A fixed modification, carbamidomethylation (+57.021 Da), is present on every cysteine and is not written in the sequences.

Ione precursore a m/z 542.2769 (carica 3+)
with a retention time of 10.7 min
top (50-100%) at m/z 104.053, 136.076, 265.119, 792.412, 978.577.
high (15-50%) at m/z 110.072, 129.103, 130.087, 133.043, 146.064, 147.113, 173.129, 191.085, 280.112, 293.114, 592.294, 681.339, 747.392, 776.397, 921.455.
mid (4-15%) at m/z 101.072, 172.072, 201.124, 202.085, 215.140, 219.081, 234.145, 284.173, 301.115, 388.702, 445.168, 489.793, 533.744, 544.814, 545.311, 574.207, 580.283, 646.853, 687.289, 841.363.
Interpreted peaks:
Imm-M: 104.053
y8: 978.577
y1-H2O: 129.103
a2: 191.085
y1: 147.113
Imm-H: 110.072
y1-NH3: 130.087
y13 2+: 747.392
y2: 284.173
y9-NH3 2+: 545.311
b2: 219.081
int. NGE: 301.115
Imm-Q: 101.072
y8 2+: 489.793
y9-H2O 2+: 544.814
y11 2+: 646.853
Ranking:
1) MSNGEQPELNKLHK, 90%
Modifications: none | Molecular formula: C68H113N21O23S | Intensity explained: 37% | Backbone bonds with an ion: 6 of 13 | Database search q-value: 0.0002 | Protein: Osmiophilic body protein G377 (PF3D7_1250100, Q8I4T3) | Residues: 1810-1823 | Observed mass: 1623.809 Da | Residues the ladder does not order: G4-Q6, P7-L12

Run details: The sample under study is from Plasmodium falciparum 3D7. Conditions of this sample: strain: 3D7; material: gametocytes; extract: acid-extracted histones, in-gel digest. The digest was prepared with trypsin. Instrument: Q Exactive Plus.